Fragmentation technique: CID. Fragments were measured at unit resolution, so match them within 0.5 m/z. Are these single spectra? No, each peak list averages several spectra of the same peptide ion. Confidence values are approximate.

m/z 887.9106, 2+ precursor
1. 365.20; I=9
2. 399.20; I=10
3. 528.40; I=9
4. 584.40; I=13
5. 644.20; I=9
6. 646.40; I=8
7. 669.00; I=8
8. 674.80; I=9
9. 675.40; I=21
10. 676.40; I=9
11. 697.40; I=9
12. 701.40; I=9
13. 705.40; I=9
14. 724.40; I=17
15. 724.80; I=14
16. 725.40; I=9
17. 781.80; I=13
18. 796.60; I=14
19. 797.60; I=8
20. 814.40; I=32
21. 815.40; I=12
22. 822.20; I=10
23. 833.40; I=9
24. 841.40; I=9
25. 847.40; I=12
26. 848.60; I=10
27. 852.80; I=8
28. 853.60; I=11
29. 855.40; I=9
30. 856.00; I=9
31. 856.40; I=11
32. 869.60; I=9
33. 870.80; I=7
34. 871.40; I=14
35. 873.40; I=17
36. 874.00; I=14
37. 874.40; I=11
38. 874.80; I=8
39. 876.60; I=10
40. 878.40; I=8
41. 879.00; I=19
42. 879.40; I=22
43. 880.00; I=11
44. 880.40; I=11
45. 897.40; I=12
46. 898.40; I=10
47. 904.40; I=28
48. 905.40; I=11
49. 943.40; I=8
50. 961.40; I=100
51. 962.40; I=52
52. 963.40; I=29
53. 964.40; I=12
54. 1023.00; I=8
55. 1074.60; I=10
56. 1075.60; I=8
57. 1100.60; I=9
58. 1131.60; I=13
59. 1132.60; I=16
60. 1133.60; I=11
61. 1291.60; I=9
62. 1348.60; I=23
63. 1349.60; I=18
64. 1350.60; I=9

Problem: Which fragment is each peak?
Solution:
y(3) +M[+15.9949]AK: 365.20
y(4) +Y: 528.40
y(5) +F: 675.40
y(7) +GD: 847.40
y(8) +G: 904.40
y(9) +G: 961.40
y(10) +I: 1074.60
y(11) +G: 1131.60
y(12) +C[+57.0215]: 1291.60
y(12)++: 646.40
y(13) +G: 1348.60
y(13)++: 674.80
y(14)++ +V: 724.40
b(6): 644.20
b(7) +G: 701.40
b(8) +I: 814.40
b(9) +G: 871.40
b(12) +GGD: 1100.60
y(9)-H2O: 943.40
a(4): 399.20
precursor-H2O++: 879.00
y(5) isotope: 676.40
b(8) isotope: 815.40
y(8) isotope: 905.40
y(9) isotope: 962.40
y(10) isotope: 1075.60
y(13) isotope: 1349.60

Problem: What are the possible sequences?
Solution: VLDVGC[+57.0215]GIGGGDFYM[+15.9949]AK (confident, 99%)

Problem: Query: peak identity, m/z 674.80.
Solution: m/z 674.80 is assigned as y(13)++, that is, the last 13 residues (GCGIGGGDFYMAK), charge 2+.

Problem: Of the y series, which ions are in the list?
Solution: y3, y4, y5, y7, y8, y9, y10, y11, y12, y13 and y14.

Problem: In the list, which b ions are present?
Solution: b6, b7, b8, b9 and b12.

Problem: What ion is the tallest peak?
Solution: m/z 961.40 is identified as y(9), representing the last 9 residues (GGGDFYMAK), charge 1+.